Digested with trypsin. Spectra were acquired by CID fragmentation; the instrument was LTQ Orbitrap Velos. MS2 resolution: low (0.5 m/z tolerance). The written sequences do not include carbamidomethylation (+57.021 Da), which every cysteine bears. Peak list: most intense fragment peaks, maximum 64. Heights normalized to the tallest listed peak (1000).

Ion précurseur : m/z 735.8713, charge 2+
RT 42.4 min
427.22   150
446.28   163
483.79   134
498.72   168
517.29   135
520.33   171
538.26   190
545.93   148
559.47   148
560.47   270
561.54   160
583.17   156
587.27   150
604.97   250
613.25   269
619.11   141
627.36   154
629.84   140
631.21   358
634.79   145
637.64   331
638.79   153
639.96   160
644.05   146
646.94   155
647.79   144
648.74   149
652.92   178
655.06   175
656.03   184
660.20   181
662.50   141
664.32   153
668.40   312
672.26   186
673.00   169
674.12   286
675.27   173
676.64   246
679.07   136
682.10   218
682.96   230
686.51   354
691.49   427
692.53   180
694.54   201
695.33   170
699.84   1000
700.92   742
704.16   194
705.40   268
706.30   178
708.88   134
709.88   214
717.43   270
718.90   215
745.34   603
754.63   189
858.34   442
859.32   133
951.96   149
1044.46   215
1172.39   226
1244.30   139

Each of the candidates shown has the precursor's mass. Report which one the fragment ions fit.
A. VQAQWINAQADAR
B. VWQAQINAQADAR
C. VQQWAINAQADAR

Best fit: A
b and y ion matches: 10 for A, 6 for B and 6 for C.

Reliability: high
Identified fragments:
* 427.22 = b4
* 613.25 = b5
* 631.21 = y6
* 686.51 = y12(2+)
* 745.34 = y7
* 858.34 = y8
* 859.32 = y8 M+1
* 1044.46 = y9
* 1172.39 = y10